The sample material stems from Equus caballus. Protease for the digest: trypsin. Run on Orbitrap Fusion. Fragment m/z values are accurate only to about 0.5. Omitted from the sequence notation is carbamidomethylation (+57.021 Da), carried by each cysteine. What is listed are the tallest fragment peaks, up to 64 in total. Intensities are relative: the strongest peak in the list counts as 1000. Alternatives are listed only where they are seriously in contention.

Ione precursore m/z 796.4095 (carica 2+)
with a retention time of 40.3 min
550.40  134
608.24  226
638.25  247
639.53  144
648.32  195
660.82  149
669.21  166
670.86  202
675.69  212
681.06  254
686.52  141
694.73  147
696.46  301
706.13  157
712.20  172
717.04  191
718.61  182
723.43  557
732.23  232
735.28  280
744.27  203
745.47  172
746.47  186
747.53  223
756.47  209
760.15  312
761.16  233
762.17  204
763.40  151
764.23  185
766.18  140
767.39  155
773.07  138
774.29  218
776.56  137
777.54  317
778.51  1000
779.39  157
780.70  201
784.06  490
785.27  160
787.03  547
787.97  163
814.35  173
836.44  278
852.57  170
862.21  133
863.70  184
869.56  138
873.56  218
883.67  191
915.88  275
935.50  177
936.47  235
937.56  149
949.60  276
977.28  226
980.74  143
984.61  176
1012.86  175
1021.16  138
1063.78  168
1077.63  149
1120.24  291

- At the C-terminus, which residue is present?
  Lysine, symbol K.

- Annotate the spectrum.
  723.43,y5
787.03,parent-H2O++
696.46,y11++
836.44,y6
949.60,y7
756.47,b7
984.61,b9
1077.63,y8
869.56,b8

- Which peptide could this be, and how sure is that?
  AEVTNQLIDFQWK - confident, 99%

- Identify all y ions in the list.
  y5, y6, y7, y8 and y11.

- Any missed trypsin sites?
  Zero.